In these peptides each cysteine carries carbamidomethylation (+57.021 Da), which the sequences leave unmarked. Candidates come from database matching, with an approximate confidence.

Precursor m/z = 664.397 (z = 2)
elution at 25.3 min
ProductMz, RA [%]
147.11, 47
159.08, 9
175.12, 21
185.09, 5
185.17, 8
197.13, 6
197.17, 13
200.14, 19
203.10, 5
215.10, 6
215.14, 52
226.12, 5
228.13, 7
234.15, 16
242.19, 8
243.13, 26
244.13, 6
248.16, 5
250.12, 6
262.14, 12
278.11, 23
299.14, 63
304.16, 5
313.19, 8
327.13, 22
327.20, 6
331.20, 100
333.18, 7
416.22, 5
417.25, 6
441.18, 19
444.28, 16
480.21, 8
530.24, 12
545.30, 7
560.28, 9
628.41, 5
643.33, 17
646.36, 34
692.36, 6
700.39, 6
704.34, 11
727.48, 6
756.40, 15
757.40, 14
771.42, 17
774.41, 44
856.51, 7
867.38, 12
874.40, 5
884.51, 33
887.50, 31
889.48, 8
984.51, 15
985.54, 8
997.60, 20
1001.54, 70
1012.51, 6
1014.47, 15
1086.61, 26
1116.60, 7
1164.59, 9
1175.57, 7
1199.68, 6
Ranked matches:
* KITEEVAIIPSK (confidence 0.99)
Chemical formula: C60H106N14O19; Calculated monoisotopic mass: 1326.7759 Da; Explained intensity: 31%; Residues whose order the peaks leave open: none
Peak assignments: 147.11 y1, 234.15 y2, 242.19 b2, 313.19 y3-H2O, 331.20 y3, 444.28 y4, 628.41 y6, 700.39 b6, 727.48 y7, 771.42 b7, 856.51 y8, 884.51 b8, 985.54 y9, 997.60 b9, 1086.61 y10, 1199.68 y11

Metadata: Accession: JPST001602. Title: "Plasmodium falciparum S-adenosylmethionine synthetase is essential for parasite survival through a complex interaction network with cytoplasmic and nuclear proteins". Recorded for this sample: organism: Plasmodium falciparum; strain: NF54; extract: streptavidin pull-down of biotinylated proteins; method: nanoLC-MS/MS Orbitrap Exploris 480 DDA positive mode. Digestion of the proteins employed trypsin. The fragmentation method was HCD.